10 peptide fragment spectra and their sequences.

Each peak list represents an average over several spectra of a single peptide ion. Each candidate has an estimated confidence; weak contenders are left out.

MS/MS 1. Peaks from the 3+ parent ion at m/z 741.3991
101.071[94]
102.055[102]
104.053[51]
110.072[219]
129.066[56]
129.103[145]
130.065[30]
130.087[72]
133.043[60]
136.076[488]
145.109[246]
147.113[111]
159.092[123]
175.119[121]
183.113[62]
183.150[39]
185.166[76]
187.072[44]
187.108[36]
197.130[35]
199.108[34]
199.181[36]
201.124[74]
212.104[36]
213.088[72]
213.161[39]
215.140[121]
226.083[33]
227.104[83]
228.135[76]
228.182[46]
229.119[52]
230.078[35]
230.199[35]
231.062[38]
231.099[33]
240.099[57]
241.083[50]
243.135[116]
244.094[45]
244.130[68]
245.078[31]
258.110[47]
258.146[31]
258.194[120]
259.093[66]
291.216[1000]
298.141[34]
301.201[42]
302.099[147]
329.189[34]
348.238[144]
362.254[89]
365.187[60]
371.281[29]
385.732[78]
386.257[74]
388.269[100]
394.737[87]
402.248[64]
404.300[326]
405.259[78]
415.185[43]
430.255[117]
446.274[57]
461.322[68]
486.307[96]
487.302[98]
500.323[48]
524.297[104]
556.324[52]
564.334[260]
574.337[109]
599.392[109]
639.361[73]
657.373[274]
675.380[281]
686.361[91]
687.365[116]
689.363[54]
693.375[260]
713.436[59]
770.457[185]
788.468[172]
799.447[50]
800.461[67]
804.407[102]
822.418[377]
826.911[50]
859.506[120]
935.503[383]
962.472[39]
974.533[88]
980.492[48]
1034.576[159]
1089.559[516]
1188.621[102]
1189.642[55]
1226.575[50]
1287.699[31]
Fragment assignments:
101.071 → Imm-Q
102.055 → Imm-E
133.043 → Imm-C(cam)
145.109 → intact tag
185.166 → internal VI-CO
187.072 → internal AD
197.130 → internal TL-H2O
213.161 → internal VI
215.140 → internal TL
230.199 → a1
231.062 → internal DD
231.099 → internal EE-CO
241.083 → internal EE-H2O
243.135 → internal IE
258.194 → b1
259.093 → internal EE
291.216 → y1
302.099 → internal ADD
386.257 → b2
404.300 → y2
415.185 → internal LADD
487.302 → b3
556.324 → b4-H2O
564.334 → y3
574.337 → b4
657.373 → b5-H2O
675.380 → b5
693.375 → y4
770.457 → b6-H2O
788.468 → b6
804.407 → y5-H2O
822.418 → y5
859.506 → b7
935.503 → y6
974.533 → b8
1034.576 → y7
1089.559 → b9
1188.621 → b10
1189.642 → b10 iso1
1287.699 → b11
Sequence: (itraq4)-LQTSTLADDVVIEEC(cam)LK(itraq4)
Estimated confidence: 99%
PTMs: an iTRAQ 4-plex tag on the N-terminus, carbamidomethylation on C15 and an iTRAQ 4-plex tag on K17; Intensity explained: 59%; Order not shown by the fragments: none

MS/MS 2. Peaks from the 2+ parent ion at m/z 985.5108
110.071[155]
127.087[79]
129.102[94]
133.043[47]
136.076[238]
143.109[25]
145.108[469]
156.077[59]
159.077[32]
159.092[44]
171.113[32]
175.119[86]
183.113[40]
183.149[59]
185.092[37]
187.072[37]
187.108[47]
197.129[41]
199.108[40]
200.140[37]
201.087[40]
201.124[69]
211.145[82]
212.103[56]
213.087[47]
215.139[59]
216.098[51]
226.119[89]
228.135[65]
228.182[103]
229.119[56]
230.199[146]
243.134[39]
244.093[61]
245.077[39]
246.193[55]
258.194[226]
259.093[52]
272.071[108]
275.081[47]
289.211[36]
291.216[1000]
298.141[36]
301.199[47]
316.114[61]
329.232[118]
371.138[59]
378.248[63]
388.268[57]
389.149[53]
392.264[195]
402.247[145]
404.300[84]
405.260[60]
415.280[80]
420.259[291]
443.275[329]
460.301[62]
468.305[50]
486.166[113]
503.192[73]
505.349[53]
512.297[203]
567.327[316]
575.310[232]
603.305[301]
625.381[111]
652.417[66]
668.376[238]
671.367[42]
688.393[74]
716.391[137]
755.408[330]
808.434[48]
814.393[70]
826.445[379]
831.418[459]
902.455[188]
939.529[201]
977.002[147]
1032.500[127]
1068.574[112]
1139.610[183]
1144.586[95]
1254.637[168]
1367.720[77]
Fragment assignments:
133.043 → Imm-C(cam)
145.108 → intact tag
159.077 → internal AS
187.072 → internal DA
201.087 → internal AE
201.124 → internal LD-CO
215.139 → internal EI-CO
229.119 → internal LD
230.199 → a1
243.134 → internal EI
258.194 → b1
275.081 → internal NC(cam)
291.216 → y1
316.114 → internal DAE
329.232 → b2
389.149 → internal C(cam)LD
402.247 → y2-H2O
415.280 → a3
420.259 → y2
443.275 → b3
503.192 → internal NC(cam)LD
567.327 → y3
575.310 → a4
603.305 → b4
668.376 → y4
688.393 → a5
716.391 → b5
755.408 → y5
808.434 → y6-H2O
814.393 → b6-NH3
826.445 → y6
831.418 → b6
902.455 → b7
939.529 → y7
977.002 → p-NH3(2+)
1068.574 → y8
1139.610 → y9
1144.586 → b9
1254.637 → y10
1367.720 → y11
Sequence: (itraq4)-LANC(cam)LDAEIASTFEK(itraq4)
Estimated confidence: 99%
PTMs: an iTRAQ 4-plex tag on the N-terminus, carbamidomethylation on C4 and an iTRAQ 4-plex tag on K15; Intensity explained: 68%; Order not shown by the fragments: none

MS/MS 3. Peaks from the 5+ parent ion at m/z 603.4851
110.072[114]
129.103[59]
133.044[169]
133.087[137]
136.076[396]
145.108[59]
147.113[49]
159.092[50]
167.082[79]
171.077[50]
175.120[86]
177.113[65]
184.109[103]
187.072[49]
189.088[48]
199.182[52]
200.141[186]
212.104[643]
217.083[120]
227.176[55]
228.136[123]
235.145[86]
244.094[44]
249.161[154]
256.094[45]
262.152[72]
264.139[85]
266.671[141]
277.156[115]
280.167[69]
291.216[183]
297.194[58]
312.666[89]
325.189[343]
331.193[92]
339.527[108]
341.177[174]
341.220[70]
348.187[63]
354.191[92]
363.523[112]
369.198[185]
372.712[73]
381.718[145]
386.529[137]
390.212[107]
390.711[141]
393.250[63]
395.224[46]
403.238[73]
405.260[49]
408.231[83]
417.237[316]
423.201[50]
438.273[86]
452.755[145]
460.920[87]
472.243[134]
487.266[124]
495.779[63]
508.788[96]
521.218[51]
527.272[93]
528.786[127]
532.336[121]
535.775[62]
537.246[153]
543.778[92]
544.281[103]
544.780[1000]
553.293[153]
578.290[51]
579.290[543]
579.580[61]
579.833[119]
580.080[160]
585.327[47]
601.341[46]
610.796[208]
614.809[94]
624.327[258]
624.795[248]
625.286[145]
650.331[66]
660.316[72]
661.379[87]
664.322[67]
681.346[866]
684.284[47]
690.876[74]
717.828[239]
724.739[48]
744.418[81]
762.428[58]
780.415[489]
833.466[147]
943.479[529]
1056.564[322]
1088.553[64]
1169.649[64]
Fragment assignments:
110.072 → Imm-H
133.044 → Imm-C(cam)
136.076 → Imm-Y
145.108 → intact tag
175.120 → y1
184.109 → internal PN-CO
187.072 → internal AD
189.088 → internal DT-CO
199.182 → internal IL-CO
200.141 → internal NI-CO
212.104 → internal PN
217.083 → internal DT
227.176 → internal IL
228.136 → internal NI
249.161 → internal LY-CO
262.152 → y2
264.139 → y4(2+)
266.671 → b2(2+)
277.156 → internal LY
312.666 → y5(2+)
325.189 → internal PNI
331.193 → b3(2+)
341.177 → y6(2+)
341.220 → internal NIL
372.712 → b4-H2O(2+)
381.718 → b4(2+)
390.212 → y3
390.711 → y7(2+)
408.231 → b5-H2O(2+)
417.237 → b5(2+)
438.273 → internal PNIL
452.755 → b6(2+)
460.920 → y12(3+)
472.243 → y8(2+)
487.266 → b7-H3PO4(2+)
527.272 → y4
528.786 → y9(2+)
532.336 → b2
544.780 → b8-H3PO4(2+)
585.327 → y10(2+)
601.341 → internal PNILY
624.327 → y5
624.795 → b9-H3PO4(2+)
625.286 → b9-H3PO4(2+) iso1
660.316 → b10-H3PO4(2+)
661.379 → b3
664.322 → y6-NH3
681.346 → y6
690.876 → y12(2+)
717.828 → b11-H3PO4(2+)
744.418 → b4-H2O
762.428 → b4
780.415 → y7
833.466 → b5
943.479 → y8
1056.564 → y9
1088.553 → b8-H3PO4
1169.649 → y10
Sequence: (itraq4)-K(itraq4)DETAAS(ph)DC(cam)ADTPNILYVGPHQSR
Estimated confidence: 99%
PTMs: an iTRAQ 4-plex tag on the N-terminus, an iTRAQ 4-plex tag on K1, phosphorylation on S7 and carbamidomethylation on C9; Intensity explained: 71%; Order not shown by the fragments: K1-D2, S7-T12, P13-N14

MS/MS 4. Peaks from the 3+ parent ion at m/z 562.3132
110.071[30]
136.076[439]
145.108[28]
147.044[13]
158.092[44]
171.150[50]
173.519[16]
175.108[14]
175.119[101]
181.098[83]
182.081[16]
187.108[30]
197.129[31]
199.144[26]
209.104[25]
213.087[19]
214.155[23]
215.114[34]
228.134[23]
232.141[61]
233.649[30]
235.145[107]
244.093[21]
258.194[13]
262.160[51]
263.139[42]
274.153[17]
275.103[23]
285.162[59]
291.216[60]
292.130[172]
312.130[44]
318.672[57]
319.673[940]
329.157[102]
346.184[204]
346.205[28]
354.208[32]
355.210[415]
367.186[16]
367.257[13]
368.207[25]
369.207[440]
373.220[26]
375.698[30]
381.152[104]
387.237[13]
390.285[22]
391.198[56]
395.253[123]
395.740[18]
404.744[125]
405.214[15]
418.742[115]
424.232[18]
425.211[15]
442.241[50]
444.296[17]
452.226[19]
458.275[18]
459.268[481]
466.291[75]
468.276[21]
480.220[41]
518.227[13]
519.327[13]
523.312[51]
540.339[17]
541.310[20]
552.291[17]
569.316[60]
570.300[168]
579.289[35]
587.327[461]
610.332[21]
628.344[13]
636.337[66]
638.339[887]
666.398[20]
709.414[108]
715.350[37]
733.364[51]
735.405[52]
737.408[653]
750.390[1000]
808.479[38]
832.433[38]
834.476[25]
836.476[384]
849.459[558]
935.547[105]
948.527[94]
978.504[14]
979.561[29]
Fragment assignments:
110.071 → Imm-H
136.076 → Imm-Y
145.108 → intact tag
158.092 → y1-NH3
171.150 → internal VV-CO
175.119 → y1
199.144 → internal VV
209.104 → internal HA
215.114 → y2-NH3
228.134 → internal IN
232.141 → y2
233.649 → b3(2+)
235.145 → internal VY-CO
244.093 → internal AGD
258.194 → b1
262.160 → b4(2+)
263.139 → internal VY
292.130 → internal YQ
319.673 → b5(2+)
329.157 → y3-NH3
346.184 → y3
367.186 → y6-NH3(2+)
367.257 → a2
369.207 → b6(2+)
375.698 → y6(2+)
381.152 → internal HAGD
391.198 → internal VYQ
395.253 → b2
405.214 → internal YQI
418.742 → b7(2+)
442.241 → y4-NH3
459.268 → y4
466.291 → b3
468.276 → b8(2+)
523.312 → b4
570.300 → y5-NH3
587.327 → y5
610.332 → y11(2+)
638.339 → b5
709.414 → a6
733.364 → y6-NH3
737.408 → b6
750.390 → y6
808.479 → a7
832.433 → y7-NH3
836.476 → b7
849.459 → y7
935.547 → b8
948.527 → y8
Sequence: (itraq4)-IHAGDVVVYQINGR
Estimated confidence: 99%
PTMs: an iTRAQ 4-plex tag on the N-terminus; Intensity explained: 83%; Order not shown by the fragments: none

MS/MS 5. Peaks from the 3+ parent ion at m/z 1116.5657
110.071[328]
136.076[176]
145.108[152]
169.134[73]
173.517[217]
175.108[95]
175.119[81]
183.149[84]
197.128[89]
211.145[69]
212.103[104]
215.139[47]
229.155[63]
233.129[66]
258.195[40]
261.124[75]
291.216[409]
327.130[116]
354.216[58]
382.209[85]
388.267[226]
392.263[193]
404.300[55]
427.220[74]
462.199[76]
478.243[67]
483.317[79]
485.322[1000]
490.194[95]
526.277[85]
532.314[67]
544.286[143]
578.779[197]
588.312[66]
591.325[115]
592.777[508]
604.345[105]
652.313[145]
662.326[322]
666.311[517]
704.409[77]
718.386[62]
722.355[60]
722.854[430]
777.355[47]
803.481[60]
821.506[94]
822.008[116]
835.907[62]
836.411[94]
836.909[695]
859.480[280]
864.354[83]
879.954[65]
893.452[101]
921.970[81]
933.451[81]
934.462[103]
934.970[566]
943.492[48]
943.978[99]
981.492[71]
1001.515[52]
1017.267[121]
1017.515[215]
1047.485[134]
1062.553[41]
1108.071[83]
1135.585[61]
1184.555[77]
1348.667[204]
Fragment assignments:
110.071 → Imm-H
136.076 → Imm-Y
145.108 → intact tag
183.149 → internal IP-CO
197.128 → internal IT-H2O
211.145 → internal IP
212.103 → internal PN
215.139 → internal IT
233.129 → internal PY-CO
261.124 → internal PY
291.216 → y1
327.130 → internal PND
388.267 → y2
485.322 → y3
490.194 → internal PNDY
526.277 → b5-H2O
544.286 → b5
592.777 → b11(2+)
666.311 → b12(2+)
722.854 → b13(2+)
836.909 → b15(2+)
859.480 → y6
893.452 → b16(2+)
933.451 → b8
934.970 → b17-H2O(2+)
943.492 → y15-H2O(2+)
943.978 → b17(2+)
1047.485 → b10
1184.555 → b11
1348.667 → y10
Sequence: (itraq4)-GPSGTPYEGGHFILDITIPNDYPYNPPK(itraq4)
Estimated confidence: 98%
PTMs: an iTRAQ 4-plex tag on the N-terminus and an iTRAQ 4-plex tag on K28; Intensity explained: 64%; Order not shown by the fragments: G1-T5, P6-E8, L14-D15, P19-Y22, P23-N25

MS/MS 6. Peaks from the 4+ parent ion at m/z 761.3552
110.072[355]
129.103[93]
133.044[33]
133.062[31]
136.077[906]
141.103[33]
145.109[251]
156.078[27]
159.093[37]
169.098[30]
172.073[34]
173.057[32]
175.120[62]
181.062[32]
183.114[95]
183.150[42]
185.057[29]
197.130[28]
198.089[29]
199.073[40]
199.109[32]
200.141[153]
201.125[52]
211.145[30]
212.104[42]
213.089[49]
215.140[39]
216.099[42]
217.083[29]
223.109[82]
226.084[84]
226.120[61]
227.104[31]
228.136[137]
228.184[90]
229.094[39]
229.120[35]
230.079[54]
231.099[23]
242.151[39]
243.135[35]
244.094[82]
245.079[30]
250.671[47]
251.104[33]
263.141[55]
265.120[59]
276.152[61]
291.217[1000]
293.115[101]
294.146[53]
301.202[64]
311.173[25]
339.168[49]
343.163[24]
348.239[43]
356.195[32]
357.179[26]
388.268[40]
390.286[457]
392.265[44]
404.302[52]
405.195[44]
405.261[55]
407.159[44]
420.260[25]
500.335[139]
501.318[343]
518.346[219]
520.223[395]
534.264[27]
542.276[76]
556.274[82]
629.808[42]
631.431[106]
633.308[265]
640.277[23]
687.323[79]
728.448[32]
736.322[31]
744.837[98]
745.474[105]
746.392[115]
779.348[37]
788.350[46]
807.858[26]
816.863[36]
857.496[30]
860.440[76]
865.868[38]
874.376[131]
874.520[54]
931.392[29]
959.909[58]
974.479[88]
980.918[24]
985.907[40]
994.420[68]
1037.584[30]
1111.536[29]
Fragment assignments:
110.072 → Imm-H
136.077 → Imm-Y
145.109 → intact tag
172.073 → internal NG
173.057 → internal GD
200.141 → internal IN-CO
201.125 → internal DL-CO
216.099 → internal EN-CO
217.083 → internal ED-CO
223.109 → internal SY-CO
226.084 → internal EN-H2O
228.136 → internal IN
229.094 → internal NN
229.120 → internal DL
230.079 → internal DN
242.151 → internal IQ
244.094 → internal EN
245.079 → internal ED
251.104 → internal SY
265.120 → internal YE-CO
276.152 → b1
291.217 → y1
293.115 → internal YE
339.168 → internal ENI-H2O
356.195 → internal NIQ
357.179 → internal ENI
390.286 → y2
405.195 → b2
407.159 → internal YEN
500.335 → y3-H2O
501.318 → y3-NH3
518.346 → y3
520.223 → b3
556.274 → b8(2+)
629.808 → b9(2+)
631.431 → y4
633.308 → b4
687.323 → b10(2+)
728.448 → y5-NH3
736.322 → b11-NH3(2+)
744.837 → b11(2+)
745.474 → y5
746.392 → b5
779.348 → b12-H2O(2+)
788.350 → b12(2+)
807.858 → b13-H2O(2+)
816.863 → b13(2+)
857.496 → y6-NH3
860.440 → b6
865.868 → b14-NH3(2+)
874.376 → b14(2+)
874.520 → y6
931.392 → b15(2+)
959.909 → b16(2+)
974.479 → b7
994.420 → b17-H2O(2+)
1037.584 → y7
1111.536 → b8
Sequence: (itraq4)-MEDLINNHFDDSGDNGSYENIQVK(itraq4)
Estimated confidence: 99%
PTMs: an iTRAQ 4-plex tag on the N-terminus and an iTRAQ 4-plex tag on K24; Intensity explained: 80%; Order not shown by the fragments: none

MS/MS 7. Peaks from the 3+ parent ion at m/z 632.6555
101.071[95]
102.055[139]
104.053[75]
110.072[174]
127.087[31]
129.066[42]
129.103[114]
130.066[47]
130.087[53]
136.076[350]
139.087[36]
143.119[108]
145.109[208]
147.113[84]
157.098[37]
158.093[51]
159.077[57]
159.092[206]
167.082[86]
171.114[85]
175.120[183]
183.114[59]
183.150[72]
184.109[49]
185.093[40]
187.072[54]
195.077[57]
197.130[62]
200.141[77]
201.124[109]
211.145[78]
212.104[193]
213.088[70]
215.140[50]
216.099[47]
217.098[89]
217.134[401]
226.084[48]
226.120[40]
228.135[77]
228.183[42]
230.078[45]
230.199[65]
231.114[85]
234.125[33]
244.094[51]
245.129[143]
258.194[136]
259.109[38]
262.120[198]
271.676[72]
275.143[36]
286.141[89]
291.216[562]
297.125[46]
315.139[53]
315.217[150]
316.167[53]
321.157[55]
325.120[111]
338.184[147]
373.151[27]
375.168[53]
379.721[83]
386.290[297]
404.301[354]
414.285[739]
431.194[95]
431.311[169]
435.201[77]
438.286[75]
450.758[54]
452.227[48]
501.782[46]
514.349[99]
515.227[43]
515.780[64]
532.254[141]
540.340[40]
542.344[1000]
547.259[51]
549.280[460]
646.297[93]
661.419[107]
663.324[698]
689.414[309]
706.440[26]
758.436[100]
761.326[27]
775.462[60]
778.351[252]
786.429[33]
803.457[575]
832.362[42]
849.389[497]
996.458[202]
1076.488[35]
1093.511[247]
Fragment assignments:
101.071 → Imm-Q
129.103 → internal GV-CO
136.076 → Imm-Y
145.109 → intact tag
157.098 → internal GV
158.093 → y1-NH3
159.077 → internal AD-CO
175.120 → y1
184.109 → internal NP-CO
187.072 → internal AD
200.141 → internal VQ-CO
212.104 → internal NP
217.134 → internal PF-CO
228.135 → internal VQ
230.078 → internal DN
230.199 → a1
234.125 → internal FN-CO
245.129 → internal PF
258.194 → b1
262.120 → internal FN
275.143 → y4(2+)
315.217 → b2
316.167 → internal PFA
321.157 → y2-NH3
338.184 → y2
375.168 → internal PNY
386.290 → a3
414.285 → b3
431.194 → internal PFAD
435.201 → y3-NH3
452.227 → y3
514.349 → a4
532.254 → y4-NH3
542.344 → b4
547.259 → y9(2+)
549.280 → y4
646.297 → y5-NH3
661.419 → a5
663.324 → y5
689.414 → b5
761.326 → y6-NH3
775.462 → a6
778.351 → y6
786.429 → b6-NH3
803.457 → b6
832.362 → y7-NH3
849.389 → y7
996.458 → y8
1076.488 → y9-NH3
1093.511 → y9
Sequence: (itraq4)-LGVQFNPFADNPNYR
Estimated confidence: 99%
PTMs: an iTRAQ 4-plex tag on the N-terminus; Intensity explained: 69%; Order not shown by the fragments: none

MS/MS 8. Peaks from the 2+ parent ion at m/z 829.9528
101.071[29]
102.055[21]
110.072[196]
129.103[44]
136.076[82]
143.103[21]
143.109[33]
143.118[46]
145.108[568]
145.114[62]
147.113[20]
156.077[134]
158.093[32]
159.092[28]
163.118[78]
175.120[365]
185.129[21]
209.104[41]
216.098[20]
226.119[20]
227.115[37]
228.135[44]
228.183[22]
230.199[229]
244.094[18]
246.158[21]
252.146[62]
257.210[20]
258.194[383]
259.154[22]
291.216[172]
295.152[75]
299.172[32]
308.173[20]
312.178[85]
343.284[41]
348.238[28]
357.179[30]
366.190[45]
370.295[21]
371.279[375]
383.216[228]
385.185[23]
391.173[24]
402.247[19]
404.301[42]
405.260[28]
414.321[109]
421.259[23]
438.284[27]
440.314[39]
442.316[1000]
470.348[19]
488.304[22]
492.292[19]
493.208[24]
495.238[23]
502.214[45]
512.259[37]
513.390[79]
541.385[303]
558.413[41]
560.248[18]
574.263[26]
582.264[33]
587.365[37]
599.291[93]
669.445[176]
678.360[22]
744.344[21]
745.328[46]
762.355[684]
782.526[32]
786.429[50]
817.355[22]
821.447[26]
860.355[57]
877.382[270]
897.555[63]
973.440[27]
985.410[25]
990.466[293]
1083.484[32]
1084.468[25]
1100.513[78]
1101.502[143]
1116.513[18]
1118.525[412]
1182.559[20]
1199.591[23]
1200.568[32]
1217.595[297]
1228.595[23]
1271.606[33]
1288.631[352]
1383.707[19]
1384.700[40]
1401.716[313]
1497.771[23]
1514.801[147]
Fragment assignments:
101.071 → Imm-Q
102.055 → Imm-E
110.072 → Imm-H
136.076 → Imm-Y
145.108 → intact tag
158.093 → y1-NH3
175.120 → y1
185.129 → internal LA
209.104 → internal AH
228.135 → internal VQ
230.199 → a1
258.194 → b1
295.152 → y2-NH3
299.172 → internal AVQ
312.178 → y2
343.284 → a2
357.179 → internal QLD
366.190 → y3-NH3
371.279 → b2
383.216 → y3
414.321 → a3
442.316 → b3
512.259 → y4
513.390 → a4
541.385 → b4
582.264 → y5-NH3
599.291 → y5
669.445 → b5
744.344 → y6-H2O
745.328 → y6-NH3
762.355 → y6
782.526 → b6
821.447 → p-NH3(2+)
860.355 → y7-NH3
877.382 → y7
897.555 → b7
973.440 → y8-NH3
990.466 → y8
1100.513 → y9-H2O
1101.502 → y9-NH3
1118.525 → y9
1199.591 → y10-H2O
1200.568 → y10-NH3
1217.595 → y10
1271.606 → y11-NH3
1288.631 → y11
1383.707 → y12-H2O
1384.700 → y12-NH3
1401.716 → y12
Sequence: (itraq4)-ILAVQLDYSEAHR
Estimated confidence: 99%
PTMs: an iTRAQ 4-plex tag on the N-terminus; Intensity explained: 81%; Order not shown by the fragments: none

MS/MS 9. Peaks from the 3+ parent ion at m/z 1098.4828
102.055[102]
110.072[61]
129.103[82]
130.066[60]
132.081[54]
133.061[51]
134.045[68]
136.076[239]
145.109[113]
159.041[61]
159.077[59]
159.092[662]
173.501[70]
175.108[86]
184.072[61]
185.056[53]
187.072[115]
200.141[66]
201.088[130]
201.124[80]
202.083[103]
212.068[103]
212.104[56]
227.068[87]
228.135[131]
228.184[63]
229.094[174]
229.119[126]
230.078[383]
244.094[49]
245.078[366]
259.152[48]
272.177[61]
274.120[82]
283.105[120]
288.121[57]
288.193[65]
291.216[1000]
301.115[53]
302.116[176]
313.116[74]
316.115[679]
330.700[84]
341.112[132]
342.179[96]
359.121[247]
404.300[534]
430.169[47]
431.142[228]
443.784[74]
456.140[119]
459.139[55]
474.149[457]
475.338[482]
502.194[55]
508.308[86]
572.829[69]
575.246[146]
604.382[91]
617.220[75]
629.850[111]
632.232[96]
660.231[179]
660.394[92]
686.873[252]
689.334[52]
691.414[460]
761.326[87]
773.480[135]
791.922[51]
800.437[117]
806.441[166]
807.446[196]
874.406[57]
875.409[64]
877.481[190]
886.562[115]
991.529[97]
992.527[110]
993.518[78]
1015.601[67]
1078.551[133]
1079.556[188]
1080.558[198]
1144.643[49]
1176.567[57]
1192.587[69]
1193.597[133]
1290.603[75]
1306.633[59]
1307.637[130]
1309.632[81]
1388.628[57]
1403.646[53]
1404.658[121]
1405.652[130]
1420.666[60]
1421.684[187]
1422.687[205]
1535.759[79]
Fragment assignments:
102.055 → Imm-E
134.045 → y1
145.109 → intact tag
245.078 → y2-H2O
330.700 → b3(2+)
443.784 → b5(2+)
508.308 → b6(2+)
572.829 → b7(2+)
629.850 → b8(2+)
660.394 → b3
686.873 → b9(2+)
773.480 → b4
791.922 → b11-NH3(2+)
800.437 → b11(2+)
886.562 → b5
1015.601 → b6
1144.643 → b7
1176.567 → b17(2+)
Sequence: (itraq4)-K(itraq4)NELLEENNLNINDS(ph)NES(ph)INGEVED
Estimated confidence: 90%
PTMs: an iTRAQ 4-plex tag on the N-terminus, an iTRAQ 4-plex tag on K1, phosphorylation on S15 and phosphorylation on S18; Intensity explained: 14%; Order not shown by the fragments: K1-E3, L10-N11, I12-E17, S18-E24

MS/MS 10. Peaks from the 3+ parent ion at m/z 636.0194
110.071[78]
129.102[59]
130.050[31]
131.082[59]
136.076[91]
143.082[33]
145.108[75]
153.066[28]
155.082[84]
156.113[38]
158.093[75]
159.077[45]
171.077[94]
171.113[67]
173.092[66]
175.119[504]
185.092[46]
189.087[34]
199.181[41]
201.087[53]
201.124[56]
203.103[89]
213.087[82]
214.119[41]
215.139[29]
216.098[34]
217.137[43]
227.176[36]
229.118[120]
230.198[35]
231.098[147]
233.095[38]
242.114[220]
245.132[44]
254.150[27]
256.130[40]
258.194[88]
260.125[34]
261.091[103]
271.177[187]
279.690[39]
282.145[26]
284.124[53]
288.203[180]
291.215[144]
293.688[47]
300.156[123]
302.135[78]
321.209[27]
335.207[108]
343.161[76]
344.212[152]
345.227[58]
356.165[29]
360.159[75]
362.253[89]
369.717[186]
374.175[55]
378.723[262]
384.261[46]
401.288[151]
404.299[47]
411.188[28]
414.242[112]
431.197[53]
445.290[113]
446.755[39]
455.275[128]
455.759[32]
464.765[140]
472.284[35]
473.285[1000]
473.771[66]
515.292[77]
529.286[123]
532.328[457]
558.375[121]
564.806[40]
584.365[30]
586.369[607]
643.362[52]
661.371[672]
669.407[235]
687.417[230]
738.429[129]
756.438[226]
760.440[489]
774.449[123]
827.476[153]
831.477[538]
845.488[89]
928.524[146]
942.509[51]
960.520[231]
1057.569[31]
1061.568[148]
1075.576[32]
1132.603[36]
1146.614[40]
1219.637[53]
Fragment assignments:
131.082 → internal SA-CO
145.108 → intact tag
155.082 → internal AT-H2O
158.093 → y1-NH3
159.077 → internal SA
171.077 → internal TS-H2O
171.113 → internal AV
173.092 → internal AT
175.119 → y1
189.087 → internal TS
199.181 → internal IL-CO
201.087 → internal EA
201.124 → internal VE-CO
203.103 → internal TE-CO
213.087 → internal TE-H2O
215.139 → internal IT
216.098 → internal SQ
217.137 → internal MI-CO
227.176 → internal IL
229.118 → internal VE
230.198 → a1
231.098 → internal TE
233.095 → internal EM-CO
242.114 → internal TSA-H2O
245.132 → internal MI
258.194 → b1
260.125 → internal TSA
261.091 → internal EM
271.177 → y2-NH3
282.145 → internal EAV-H2O
284.124 → internal ATE-H2O
288.203 → y2
300.156 → internal EAV
302.135 → internal ATE
345.227 → b2
356.165 → internal EMI-H2O
360.159 → internal VEM
374.175 → internal EMI
384.261 → y3-NH3
401.288 → y3
431.197 → internal AVEM
445.290 → a3
455.275 → b3-H2O
473.285 → b3
532.328 → y4
558.375 → a4
586.369 → b4
643.362 → y5-H2O
661.371 → y5
669.407 → b5-H2O
687.417 → b5
756.438 → b6-H2O
760.440 → y6
774.449 → b6
827.476 → b7-H2O
831.477 → y7
845.488 → b7
928.524 → b8-H2O
942.509 → y8-H2O
960.520 → y8
1057.569 → b9-H2O
1061.568 → y9
1075.576 → b9
1132.603 → y10
1146.614 → b10
1219.637 → y11
Sequence: (itraq4)-LSQITSATEAVEMILR
Estimated confidence: 99%
PTMs: an iTRAQ 4-plex tag on the N-terminus; Intensity explained: 79%; Order not shown by the fragments: none

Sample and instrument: Derived from Plasmodium falciparum. Fragmentation was carried out by HCD.